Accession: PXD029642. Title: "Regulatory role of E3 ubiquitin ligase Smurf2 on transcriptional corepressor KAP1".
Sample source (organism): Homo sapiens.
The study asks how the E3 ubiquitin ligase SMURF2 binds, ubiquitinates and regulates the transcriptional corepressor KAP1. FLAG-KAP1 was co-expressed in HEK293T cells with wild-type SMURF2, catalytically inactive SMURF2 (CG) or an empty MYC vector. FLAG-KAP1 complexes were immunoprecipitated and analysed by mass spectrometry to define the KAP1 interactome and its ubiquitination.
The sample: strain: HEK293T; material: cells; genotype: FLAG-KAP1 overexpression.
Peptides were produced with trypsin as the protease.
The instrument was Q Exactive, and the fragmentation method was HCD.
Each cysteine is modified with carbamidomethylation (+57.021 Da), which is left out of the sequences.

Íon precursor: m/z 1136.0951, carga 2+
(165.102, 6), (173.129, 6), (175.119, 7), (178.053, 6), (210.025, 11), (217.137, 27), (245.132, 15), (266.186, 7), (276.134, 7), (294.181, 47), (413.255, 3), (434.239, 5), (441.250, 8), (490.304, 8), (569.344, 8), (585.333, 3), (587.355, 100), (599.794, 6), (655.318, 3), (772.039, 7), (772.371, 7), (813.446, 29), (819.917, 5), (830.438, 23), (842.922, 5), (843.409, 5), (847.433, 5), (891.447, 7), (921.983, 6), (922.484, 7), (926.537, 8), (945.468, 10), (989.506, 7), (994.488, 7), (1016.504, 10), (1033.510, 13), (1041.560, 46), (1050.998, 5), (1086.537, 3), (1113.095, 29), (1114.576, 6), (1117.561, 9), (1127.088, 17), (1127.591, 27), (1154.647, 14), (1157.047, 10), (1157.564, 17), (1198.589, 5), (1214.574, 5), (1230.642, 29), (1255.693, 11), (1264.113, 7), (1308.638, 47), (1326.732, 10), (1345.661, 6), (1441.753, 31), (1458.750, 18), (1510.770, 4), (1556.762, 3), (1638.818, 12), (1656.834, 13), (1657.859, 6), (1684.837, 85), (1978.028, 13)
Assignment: VSLERLDLDLTADS[Formyl]QPPVFK (fairly high)
Mods: formylation on S14
Elemental formula: C101H163N25O34
Calculated mass: 2270.1794 Da
Precursor error: -1.7 ppm
Protein: Transcription intermediary factor 1-beta (TRIM28, Q13263)
Measured neutral mass: 2270.176 Da
Order taken from the database: V1-E4, L6-D7, P17-V18, F19-K20
Annotated peaks:
- y2, 294.181
- y4, 490.304
- y5, 587.355
- y7, 830.438
- y8, 945.468
- y9, 1016.504
- y10, 1117.561
- y11, 1230.642
- y12, 1345.661
- y13, 1458.750
- y16^2, 921.983
- b5, 585.333
- b7, 813.446
- b8, 926.537
- b9, 1041.560
- b10, 1154.647
- b11, 1255.693
- b12, 1326.732
- b13, 1441.753
- b14, 1556.762
- b15, 1684.837
- b15^2, 842.922
- b16^2, 891.447
- b18, 1978.028
- b18^2, 989.506
- a15, 1656.834
- precursor-H2O^2, 1127.088
- precursor-NH3^2, 1127.591
- PPVF internal, 441.250
- y16^2 M+1, 922.484